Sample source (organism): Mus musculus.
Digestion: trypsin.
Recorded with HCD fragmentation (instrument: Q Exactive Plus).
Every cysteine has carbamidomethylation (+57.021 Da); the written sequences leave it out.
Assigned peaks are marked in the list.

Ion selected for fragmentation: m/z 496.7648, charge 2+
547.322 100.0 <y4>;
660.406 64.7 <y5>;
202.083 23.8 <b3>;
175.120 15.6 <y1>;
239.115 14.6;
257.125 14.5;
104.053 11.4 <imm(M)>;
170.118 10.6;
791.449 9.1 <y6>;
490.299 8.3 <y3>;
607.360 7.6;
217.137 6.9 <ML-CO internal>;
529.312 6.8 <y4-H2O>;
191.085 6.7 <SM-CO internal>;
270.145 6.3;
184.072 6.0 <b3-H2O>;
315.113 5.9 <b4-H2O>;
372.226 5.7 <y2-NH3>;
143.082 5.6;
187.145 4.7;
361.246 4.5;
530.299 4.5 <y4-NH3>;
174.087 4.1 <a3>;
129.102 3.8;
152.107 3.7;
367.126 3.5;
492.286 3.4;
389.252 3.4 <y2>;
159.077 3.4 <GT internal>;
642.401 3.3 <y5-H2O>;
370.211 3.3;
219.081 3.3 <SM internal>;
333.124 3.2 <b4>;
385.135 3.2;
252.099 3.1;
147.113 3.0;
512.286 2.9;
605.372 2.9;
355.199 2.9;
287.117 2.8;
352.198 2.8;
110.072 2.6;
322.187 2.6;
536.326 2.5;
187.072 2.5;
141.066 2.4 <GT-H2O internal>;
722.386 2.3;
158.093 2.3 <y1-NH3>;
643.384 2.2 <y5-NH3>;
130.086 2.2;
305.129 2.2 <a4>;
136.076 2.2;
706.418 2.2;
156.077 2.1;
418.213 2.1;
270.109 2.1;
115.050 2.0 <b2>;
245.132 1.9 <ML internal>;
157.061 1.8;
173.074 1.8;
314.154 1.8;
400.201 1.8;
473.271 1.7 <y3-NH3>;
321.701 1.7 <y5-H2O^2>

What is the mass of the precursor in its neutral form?
The neutral mass is 991.515 Da, from (m/z − 1.00728) × 2.

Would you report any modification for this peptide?
Yes. To report: hydroxyisobutyrylation on K8.

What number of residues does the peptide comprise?
Peptide length = 9 residues.

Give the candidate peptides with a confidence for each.
GGSMLGTK(hib)R [90%]

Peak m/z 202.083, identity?
The ion at m/z 202.083 is b3, corresponding to the first 3 residues (GGS), charge 1+.

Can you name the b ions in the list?
b2, b3 and b4.